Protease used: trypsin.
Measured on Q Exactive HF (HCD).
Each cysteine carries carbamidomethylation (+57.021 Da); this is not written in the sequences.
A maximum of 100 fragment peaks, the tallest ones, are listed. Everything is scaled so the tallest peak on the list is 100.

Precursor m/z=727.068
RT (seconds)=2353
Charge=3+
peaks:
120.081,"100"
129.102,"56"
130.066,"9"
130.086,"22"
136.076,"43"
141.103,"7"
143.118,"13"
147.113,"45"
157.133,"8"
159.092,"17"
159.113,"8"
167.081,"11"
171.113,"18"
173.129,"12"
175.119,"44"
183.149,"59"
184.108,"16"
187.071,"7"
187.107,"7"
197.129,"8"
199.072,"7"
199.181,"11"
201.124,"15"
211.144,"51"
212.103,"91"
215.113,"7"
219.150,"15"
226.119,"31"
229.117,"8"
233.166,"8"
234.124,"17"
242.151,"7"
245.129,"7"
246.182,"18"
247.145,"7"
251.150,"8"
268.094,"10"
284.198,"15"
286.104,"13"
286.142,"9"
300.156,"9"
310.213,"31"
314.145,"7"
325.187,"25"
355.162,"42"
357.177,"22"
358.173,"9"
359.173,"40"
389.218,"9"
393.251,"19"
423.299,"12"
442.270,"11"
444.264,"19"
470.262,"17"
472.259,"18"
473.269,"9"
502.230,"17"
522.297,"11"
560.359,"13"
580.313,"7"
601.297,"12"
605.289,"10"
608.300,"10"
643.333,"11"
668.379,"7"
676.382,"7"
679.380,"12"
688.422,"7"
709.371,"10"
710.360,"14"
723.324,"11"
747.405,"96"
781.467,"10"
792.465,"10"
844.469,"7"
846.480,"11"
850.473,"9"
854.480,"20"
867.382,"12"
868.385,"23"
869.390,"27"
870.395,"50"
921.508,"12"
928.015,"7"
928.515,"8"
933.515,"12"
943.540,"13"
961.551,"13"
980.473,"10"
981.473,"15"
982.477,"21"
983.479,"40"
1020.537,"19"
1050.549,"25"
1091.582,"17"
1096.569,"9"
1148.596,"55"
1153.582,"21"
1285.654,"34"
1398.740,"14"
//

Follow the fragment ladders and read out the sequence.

Since the precursor at m/z 727.068 has charge 3+, its neutral mass is 2178.182 Da.

The y ions, taken from the C-terminus, build up from water plus a proton (19.018):
y1 147.113: +128.095 = K
y2 246.182: +99.069 = V
y3 393.251: +147.069 = F
y4 522.297: +129.046 = E
y6 747.405: +225.108 = a gap that fits P + Q (order open)
y7 846.480: +99.075 = V
y8 933.515: +87.035 = S
y9 1020.537: +87.022 = S
y10 1091.582: +71.045 = A
y11 1148.596: +57.014 = G
y12 1285.654: +137.058 = H
y13 1398.740: +113.086 = L/I
Last y ion to MH+: 780.45 = a stretch of undetermined residues

b ions: N-terminus first, starting mass one proton (1.007):
b2 211.144: +210.137 = a gap that fits L/I + P (order open)
b3 325.187: +114.043 = N
b4 472.259: +147.072 = F
b? 781.467: +309.208 = a stretch of undetermined residues

These singly charged ions give only part of the sequence: [210.137]NF[309.208]LHGASSV[225.108]EFVK. Leu and Ile weigh the same, so both are written L.

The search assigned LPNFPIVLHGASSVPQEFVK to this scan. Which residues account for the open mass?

210.137 Da is LP, whose residues add up to 210.137.
309.208 Da is PIV, whose residues add up to 309.205.
225.108 Da is PQ, whose residues add up to 225.111.
Whole peptide: calculated 2178.184 Da, measured 2178.182.

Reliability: 99%
Peak assignments: 120.081 is Imm-F, 129.102 is y1-H2O, 130.086 is y1-NH3, 147.113 is y1, 183.149 is a2, 197.129 is y3 2+, 211.144 is b2, 246.182 is y2, 310.213 is PIV internal, 325.187 is b3, 355.162 is PQE internal, 359.173 is PNF internal, 393.251 is y3, 423.299 is PIVL internal, 444.264 is a4, 472.259 is b4, 502.230 is PQEF internal, 522.297 is y4, 560.359 is PIVLH internal, 601.297 is PQEFV internal, 643.333 is y12 2+, 668.379 is PNFPIV internal, 747.405 is y6, 781.467 is b7, 846.480 is y7, 854.480 is y16 2+, 928.015 is y17 2+, 928.515 is y17 2+ isotope, 933.515 is y8, 1020.537 is y9, 1091.582 is y10, 1148.596 is y11, 1285.654 is y12, 1398.740 is y13